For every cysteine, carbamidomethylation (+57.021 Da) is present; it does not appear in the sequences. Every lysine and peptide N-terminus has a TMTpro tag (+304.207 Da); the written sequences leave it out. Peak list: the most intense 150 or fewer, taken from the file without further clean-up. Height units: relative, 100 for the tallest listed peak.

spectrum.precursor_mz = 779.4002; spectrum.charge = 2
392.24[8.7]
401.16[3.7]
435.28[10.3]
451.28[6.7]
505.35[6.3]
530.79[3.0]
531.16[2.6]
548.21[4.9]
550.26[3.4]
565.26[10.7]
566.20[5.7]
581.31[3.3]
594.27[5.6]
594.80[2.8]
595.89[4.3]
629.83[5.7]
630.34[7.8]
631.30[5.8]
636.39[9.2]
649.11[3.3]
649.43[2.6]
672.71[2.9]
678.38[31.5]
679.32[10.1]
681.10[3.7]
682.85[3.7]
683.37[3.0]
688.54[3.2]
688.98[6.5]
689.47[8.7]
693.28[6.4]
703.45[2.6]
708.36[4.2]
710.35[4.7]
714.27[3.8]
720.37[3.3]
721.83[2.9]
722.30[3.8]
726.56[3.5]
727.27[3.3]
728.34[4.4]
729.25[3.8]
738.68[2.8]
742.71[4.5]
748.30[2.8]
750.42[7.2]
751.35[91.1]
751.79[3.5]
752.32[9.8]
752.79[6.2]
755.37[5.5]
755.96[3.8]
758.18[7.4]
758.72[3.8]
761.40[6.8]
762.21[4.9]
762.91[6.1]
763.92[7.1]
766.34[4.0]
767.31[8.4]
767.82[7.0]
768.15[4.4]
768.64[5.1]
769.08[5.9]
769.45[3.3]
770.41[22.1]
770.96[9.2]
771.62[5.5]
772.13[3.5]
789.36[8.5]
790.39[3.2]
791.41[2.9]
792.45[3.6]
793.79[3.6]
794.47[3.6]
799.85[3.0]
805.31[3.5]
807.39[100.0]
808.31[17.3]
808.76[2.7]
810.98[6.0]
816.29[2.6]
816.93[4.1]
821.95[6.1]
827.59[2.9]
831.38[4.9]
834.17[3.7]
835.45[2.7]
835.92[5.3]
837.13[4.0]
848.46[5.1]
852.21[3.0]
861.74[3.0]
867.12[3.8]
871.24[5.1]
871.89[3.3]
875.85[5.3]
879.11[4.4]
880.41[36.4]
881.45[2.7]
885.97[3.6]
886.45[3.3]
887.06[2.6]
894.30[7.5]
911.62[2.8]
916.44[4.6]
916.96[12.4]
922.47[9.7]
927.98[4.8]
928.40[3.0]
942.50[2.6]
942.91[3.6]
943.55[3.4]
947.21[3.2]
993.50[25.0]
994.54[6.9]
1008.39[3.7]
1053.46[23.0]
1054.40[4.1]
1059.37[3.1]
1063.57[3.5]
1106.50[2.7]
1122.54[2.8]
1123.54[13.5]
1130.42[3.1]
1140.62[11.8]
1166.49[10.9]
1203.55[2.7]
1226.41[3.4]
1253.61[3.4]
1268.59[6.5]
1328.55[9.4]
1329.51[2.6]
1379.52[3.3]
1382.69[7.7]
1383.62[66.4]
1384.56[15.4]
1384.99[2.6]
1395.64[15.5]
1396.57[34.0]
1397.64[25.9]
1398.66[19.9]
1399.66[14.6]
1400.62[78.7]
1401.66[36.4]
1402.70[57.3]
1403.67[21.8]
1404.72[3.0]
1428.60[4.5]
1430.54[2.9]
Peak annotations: 565.26 = y4; 678.38 = y5; 807.39 = y6; 922.47 = y7; 1053.46 = y8; 1166.49 = y9; 392.24 = b1; 505.35 = b2; 636.39 = b3; 751.35 = b4; 880.41 = b5; 993.50 = b6; 1140.62 = b7; 1268.59 = b8; 1383.62 = b9; 401.16 = y3-NH3; 548.21 = y4-NH3; 789.36 = y6-H2O; 1122.54 = b7-H2O; 770.41 = precursor-H2O²⁺; 679.32 = y5 isotope; 808.31 = y6 isotope; 881.45 = b5 isotope; 994.54 = b6 isotope; 1054.40 = y8 isotope; 1384.56 = b9 isotope
First choice: SIMDELFQDR (confidence 99%)
PTMs: only the fixed ones | Calculated mass: 1556.7829 Da | Share of listed intensity explained: 40% | Cleavages seen: 9 of 9 | From protein: Clusterin (CLU, A0A5F7ZJ02) | Location: 225-234 | Organism: Macaca mulatta | Measured neutral mass: 1556.786 Da

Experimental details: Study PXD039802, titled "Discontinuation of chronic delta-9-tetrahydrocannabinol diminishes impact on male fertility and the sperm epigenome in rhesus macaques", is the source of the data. The specimen is from Macaca mulatta. The sample: run type: fraction series; material: seminal fluid; mixed conditions: pre-THC, moderate THC, heavy THC and post-discontinuation samples plus pooled reference. Enzyme used for proteolysis: trypsin. The instrument in this experiment was Orbitrap Fusion. Low-resolution MS/MS; allow 0.5 m/z on fragment masses.